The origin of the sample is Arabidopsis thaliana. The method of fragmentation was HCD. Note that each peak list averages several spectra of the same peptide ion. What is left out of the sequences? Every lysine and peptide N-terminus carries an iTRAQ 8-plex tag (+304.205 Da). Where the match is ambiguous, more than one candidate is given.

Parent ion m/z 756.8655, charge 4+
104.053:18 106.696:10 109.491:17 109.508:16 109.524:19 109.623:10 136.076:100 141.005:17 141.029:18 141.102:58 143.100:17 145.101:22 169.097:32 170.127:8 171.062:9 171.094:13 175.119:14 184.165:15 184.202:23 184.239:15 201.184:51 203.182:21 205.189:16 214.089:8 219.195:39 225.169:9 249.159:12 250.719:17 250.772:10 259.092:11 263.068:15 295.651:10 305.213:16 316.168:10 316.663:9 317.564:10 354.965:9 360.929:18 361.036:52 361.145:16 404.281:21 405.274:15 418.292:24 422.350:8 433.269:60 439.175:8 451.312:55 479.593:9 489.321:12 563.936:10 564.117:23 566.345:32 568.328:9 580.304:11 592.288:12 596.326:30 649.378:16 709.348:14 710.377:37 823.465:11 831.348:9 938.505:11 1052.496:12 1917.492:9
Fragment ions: 104.053 Imm-M; 136.076 Imm-Y; 305.213 cleaved tag; 316.168 int. PAF; 405.274 a1; 433.269 b1; 451.312 y1; 566.345 y2; 568.328 a2; 596.326 b2; 649.378 y3-CH4SO; 710.377 b3; 823.465 b4; 938.505 b5; 1052.496 b6
Putative peptide: QYNLDNMM[Oxidation]DGFYIAPAFM[Oxidation]DK
Assignment confidence: 70%
Other contenders: QYNLDNM[Oxidation]MDGFYIAPAFM[Oxidation]DK, probability 15%
Positional isomers that this scan does not fully resolve.
Protein match: Ribulose bisphosphate carboxylase/oxygenase activase, chloroplastic (RCA, P10896)